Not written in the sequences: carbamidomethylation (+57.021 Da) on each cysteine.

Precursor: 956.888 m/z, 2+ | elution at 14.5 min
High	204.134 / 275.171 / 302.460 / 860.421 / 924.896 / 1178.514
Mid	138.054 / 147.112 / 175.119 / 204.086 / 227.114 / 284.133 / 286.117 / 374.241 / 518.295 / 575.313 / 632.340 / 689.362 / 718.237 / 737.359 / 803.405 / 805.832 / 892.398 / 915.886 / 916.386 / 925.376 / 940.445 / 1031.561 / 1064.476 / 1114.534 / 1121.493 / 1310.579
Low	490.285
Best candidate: GGGMGGGNM[Oxidation]GGGM[Oxidation]GGGGGGGSVAGK
Confidence: 65%
Could also be: GGGM[Oxidation]GGGNMGGGM[Oxidation]GGGGGGGSVAGK, probability 30%
Too few site-determining ions to place the modification firmly.
Measured neutral mass: 1911.761 Da
Explained peaks under the best match: 147.112 is y1, 204.134 is y2, 275.171 is y3, 374.241 is y4, 518.295 is y6, 575.313 is y7, 632.340 is y8, 689.362 is y9, 718.237 is b9-NH3, 803.405 is y11, 805.832 is y21++, 860.421 is y12, 1064.476 is y14, 1121.493 is y15, 1178.514 is y16

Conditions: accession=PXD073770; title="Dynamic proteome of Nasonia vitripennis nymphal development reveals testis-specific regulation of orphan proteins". The sample is from Nasonia vitripennis. Cleaved with trypsin. The spectra were recorded on Q Exactive HF.